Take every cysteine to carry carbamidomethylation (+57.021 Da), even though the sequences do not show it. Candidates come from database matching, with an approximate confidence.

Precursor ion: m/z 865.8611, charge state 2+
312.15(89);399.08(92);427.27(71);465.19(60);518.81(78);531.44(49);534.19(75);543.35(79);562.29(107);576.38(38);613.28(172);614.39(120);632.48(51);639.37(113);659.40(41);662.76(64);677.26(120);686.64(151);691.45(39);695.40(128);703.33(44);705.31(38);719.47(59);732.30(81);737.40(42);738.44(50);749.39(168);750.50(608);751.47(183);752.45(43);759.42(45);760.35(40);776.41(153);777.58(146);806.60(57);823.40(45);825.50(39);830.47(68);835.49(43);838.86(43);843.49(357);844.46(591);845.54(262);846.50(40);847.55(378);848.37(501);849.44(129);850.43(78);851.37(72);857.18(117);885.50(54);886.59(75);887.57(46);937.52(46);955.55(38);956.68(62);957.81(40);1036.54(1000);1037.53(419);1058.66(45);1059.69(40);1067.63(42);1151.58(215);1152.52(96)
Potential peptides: {"ETEGYDPYYWDHR": "99%"}
Mods: none; Elemental formula: C79H99N19O26; Theoretical neutral mass: 1729.7009 Da; Intensity explained: 37%; Bond coverage: 7 of 12; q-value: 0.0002; Source protein: Alpha-2-macroglobulin (MXAN_2417, Q1D9N6); Location: 317-329; Protein's organism: Myxococcus xanthus; Precursor neutral mass: 1729.708 Da; Stretches of unproven order: E1-E3, G4-Y5, P7-Y8, H12-R13
Peaks accounted for:
y2+	312.15
b4-H2O+	399.08
y3+	427.27
y7++	518.81
b5-H2O+	562.29
y8++	576.38
y4+	613.28
b6-H2O+	677.26
y10++	686.64
b6+	695.40
y5-NH3+	759.42
y5+	776.41
prec-H2O++	857.18
b8-H2O+	937.52
b8+	955.55
y7+	1036.54
y7+ iso1	1037.53
y8+	1151.58
y8+ iso1	1152.52

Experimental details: The sample was obtained from Myxococcus xanthus DK 1622. Experimental condition: strain: DK1622; material: colony cells from interaction zone; medium: CTT agar (1.5%); pairing: wild type with wild type (non-boundary); genotype: wild type. The digesting enzyme was trypsin. MS2 spectra: CID, acquired on LTQ Orbitrap Velos. The fragment scans are low resolution (about ±0.5 m/z).